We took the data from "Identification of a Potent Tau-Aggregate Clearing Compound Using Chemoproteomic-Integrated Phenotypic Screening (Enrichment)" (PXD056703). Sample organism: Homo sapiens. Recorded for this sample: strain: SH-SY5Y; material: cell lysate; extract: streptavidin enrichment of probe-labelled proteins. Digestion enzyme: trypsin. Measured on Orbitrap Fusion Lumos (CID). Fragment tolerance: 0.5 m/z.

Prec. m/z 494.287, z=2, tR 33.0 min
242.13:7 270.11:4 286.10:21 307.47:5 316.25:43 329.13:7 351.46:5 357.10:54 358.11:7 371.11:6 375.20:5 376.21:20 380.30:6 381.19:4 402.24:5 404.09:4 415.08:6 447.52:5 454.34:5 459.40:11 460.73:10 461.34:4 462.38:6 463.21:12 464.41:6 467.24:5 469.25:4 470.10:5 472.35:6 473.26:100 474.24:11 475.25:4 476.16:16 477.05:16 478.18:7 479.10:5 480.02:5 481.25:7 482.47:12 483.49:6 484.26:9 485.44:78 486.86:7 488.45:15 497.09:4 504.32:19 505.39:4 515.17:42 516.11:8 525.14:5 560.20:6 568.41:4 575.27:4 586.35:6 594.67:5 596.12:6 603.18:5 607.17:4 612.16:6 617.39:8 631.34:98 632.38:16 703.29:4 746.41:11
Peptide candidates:
1. DLGAPASK[TMT6plex]	95%
Elemental formula: C40[13C]4H75N10[15N]O14; Theoretical neutral mass: 986.5600 Da; Bonds covered: 4 of 7; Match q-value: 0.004; Protein's organism: Homo sapiens; Precursor neutral mass: 986.559 Da; Residues the ladder does not order: D1-G3, P5-A6
Annotation: 286.10 b3; 316.25 y4²⁺; 357.10 b4; 358.11 b4 iso1; 376.21 y1; 463.21 y2; 485.44 parent-H2O²⁺; 525.14 b6; 612.16 b7; 631.34 y4; 632.38 y4 iso1